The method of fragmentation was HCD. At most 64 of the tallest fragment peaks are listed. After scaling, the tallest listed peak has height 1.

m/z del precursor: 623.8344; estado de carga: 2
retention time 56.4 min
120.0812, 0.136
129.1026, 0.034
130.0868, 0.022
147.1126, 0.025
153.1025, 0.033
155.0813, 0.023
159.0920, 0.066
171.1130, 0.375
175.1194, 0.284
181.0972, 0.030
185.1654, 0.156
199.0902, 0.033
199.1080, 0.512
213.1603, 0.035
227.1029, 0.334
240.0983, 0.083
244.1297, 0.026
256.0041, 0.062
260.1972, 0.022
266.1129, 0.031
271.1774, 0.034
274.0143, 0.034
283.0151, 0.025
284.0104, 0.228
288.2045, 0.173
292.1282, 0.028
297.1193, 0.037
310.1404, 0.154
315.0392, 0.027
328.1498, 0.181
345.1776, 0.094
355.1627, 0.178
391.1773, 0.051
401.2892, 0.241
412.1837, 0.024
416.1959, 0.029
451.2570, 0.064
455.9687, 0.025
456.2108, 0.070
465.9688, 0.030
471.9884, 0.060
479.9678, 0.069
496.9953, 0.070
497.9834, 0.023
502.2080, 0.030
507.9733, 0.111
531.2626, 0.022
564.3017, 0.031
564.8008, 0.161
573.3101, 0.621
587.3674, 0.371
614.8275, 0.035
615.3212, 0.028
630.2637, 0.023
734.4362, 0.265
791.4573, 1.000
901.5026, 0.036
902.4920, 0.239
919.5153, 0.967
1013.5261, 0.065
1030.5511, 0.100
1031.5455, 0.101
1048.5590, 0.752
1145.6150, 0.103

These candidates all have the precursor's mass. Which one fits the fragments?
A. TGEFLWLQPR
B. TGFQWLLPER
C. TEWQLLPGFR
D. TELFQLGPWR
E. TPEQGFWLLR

Answer: E
Counting the matched b and y ions gives 3 for A, 3 for B, 3 for C, 3 for D and 13 for E.

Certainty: 0.99
Annotated peaks: 791.4573 is y6, 919.5153 is y7, 1048.5590 is y8, 573.3101 is y9^2+, 199.1080 is b2, 171.1130 is a2, 587.3674 is y4, 227.1029 is int PE, 175.1194 is y1, 734.4362 is y5, 401.2892 is y3, 902.4920 is y7-NH3, 328.1498 is b3, 355.1627 is int PEQ, 288.2045 is y2, 564.8008 is y9-NH3^2+, 310.1404 is b3-H2O, 120.0812 is F immonium, 1145.6150 is y9, 1031.5455 is y8-H2O isotope, 1030.5511 is y8-H2O, 456.2108 is b4, 159.0920 is W immonium, 391.1773 is int GFW, 614.8275 is precursor-H2O^2+, 271.1774 is y2-NH3, 564.3017 is y9-H2O^2+, 181.0972 is b2-H2O, 615.3212 is precursor-NH3^2+, 412.1837 is int PEQG